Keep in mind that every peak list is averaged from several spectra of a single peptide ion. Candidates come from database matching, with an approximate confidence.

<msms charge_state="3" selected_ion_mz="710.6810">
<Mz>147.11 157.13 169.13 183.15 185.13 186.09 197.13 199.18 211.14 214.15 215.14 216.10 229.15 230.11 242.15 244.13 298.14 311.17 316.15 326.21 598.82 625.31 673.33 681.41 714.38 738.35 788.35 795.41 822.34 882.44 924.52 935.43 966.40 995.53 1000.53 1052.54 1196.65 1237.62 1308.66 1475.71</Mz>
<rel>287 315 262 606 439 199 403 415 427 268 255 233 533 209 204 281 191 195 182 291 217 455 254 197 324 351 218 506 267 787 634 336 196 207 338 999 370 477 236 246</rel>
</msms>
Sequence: QLSQFMDQNNPLSEITHK (possible, 60%)
What each peak is: [(147.11, "y(1)"), (214.15, "a(2)"), (242.15, "b(2)"), (311.17, "b(3)-H2O"), (714.38, "y(6)"), (924.52, "y(8)")]

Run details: Taxonomy: Escherichia coli. The technique used to fragment the peptides was HCD.